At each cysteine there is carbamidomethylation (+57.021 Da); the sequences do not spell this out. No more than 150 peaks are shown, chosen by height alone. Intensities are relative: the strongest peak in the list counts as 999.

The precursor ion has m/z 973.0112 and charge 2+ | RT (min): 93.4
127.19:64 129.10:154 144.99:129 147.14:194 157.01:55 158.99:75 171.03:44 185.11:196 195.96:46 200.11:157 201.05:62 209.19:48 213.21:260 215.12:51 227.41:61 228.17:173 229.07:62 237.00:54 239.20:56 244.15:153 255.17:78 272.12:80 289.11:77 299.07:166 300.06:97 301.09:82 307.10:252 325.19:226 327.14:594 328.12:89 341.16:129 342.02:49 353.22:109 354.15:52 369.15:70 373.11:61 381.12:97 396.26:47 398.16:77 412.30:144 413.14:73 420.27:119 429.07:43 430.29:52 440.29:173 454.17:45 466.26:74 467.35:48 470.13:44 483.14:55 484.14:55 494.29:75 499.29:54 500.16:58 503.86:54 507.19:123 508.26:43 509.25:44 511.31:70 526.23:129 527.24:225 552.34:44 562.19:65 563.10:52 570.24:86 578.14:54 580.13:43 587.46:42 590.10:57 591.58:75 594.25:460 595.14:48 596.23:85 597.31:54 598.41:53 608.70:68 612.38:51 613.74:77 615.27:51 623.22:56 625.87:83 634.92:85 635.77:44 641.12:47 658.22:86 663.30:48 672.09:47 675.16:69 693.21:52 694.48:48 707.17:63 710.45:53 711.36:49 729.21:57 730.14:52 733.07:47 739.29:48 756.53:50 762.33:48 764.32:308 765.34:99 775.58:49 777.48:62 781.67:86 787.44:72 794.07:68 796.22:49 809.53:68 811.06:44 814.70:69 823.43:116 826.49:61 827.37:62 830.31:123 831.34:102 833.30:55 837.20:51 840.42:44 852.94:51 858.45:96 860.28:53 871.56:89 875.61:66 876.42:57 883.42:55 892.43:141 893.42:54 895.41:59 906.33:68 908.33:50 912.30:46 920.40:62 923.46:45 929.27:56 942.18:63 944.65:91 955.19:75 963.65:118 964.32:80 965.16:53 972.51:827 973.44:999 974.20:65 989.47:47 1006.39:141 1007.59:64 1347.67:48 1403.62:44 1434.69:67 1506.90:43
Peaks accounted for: y1-18 (129.10), y1 (147.14), a2 (185.11), b2 (213.21), y2-18 (289.11), a3 (299.07), y2 (307.10), b3 (327.14), a4 (412.30), y3 (420.27), b4 (440.29), b5-17 (494.29), y9^2 (503.86), y4 (507.19), y4 isotope (508.26), b5 (511.31), y5 (594.25), y5 isotope (595.14), y7 (764.32), y7 isotope (765.34), b8 (826.49), y8 (892.43), y8 isotope (893.42), y17^2 (923.46), y9-17 (989.47), y9 (1006.39), y12 (1347.67), y13 (1434.69)
Best hit: VLNLASNNLNQGISSLCK
Conf.: 99%
PTMs: only the fixed ones
Elemental formula: C81H141N25O28S
Precursor error: -1.0 ppm
Explained intensity: 29%
Bonds covered: 15 of 17
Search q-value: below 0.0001
Precursor neutral mass: 1944.008 Da
Order not shown by the fragments: G12-I13

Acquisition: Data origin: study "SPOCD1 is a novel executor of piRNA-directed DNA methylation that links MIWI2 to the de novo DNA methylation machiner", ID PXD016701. Source species: Mus musculus. The proteins had been digested by trypsin. Spectra from Orbitrap Fusion Lumos, fragmentation method HCD. Expect fragment mass errors of up to 0.5 m/z.